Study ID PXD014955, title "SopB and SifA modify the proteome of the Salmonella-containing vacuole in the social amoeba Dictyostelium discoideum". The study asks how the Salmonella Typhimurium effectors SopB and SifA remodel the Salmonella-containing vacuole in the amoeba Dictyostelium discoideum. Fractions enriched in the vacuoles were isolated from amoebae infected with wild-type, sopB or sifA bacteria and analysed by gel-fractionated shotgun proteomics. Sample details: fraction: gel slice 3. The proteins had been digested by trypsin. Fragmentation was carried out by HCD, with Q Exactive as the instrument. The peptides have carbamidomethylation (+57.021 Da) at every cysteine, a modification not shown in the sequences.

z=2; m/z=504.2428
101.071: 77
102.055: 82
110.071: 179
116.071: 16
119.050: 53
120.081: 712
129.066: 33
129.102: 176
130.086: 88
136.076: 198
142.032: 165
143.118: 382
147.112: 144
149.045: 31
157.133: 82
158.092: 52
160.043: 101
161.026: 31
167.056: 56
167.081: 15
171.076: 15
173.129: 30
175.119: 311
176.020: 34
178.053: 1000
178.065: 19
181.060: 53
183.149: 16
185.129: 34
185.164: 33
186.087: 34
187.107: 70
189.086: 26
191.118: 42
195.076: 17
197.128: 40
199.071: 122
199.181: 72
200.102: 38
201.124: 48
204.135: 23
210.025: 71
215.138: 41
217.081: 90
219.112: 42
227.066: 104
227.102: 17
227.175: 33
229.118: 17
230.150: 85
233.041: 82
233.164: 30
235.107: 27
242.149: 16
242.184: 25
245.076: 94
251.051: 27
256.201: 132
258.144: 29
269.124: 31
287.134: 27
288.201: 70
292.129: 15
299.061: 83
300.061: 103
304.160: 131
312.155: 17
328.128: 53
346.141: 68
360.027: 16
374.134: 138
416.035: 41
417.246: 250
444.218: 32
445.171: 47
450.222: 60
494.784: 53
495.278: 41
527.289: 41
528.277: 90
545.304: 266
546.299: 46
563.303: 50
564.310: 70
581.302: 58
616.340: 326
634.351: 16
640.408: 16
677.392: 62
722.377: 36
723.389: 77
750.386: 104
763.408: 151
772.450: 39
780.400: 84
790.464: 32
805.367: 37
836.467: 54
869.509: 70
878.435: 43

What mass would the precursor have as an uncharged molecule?
Using (m/z − 1.00728) × 2, the mass is 1006.471 Da.

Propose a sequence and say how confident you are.
EDFAQIER (0.98)

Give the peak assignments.
Q immonium at 101.071, a1 at 102.055, F immonium at 120.081, y1-NH3 at 158.092, y1 at 175.119, a2 at 217.081, b2-H2O at 227.066, b2 at 245.076, y2-NH3 at 287.134, y2 at 304.160, b3-H2O at 374.134, y3 at 417.246, b4-H2O at 445.171, y4-H2O at 527.289, y4-NH3 at 528.277, y4 at 545.304, y5 at 616.340, y6 at 763.408, y7 at 878.435

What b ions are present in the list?
b2.

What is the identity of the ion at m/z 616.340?
m/z 616.340, ion y5, the last 5 residues (AQIER), charge 1+.

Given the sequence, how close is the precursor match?
The error is -0.9 ppm, given a calculated m/z of 504.2433.

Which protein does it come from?
Ras guanine nucleotide exchange factor F (gefF, Q54C94, Dictyostelium discoideum), residues 993 to 1000 (other genes whose proteins hold it: 1).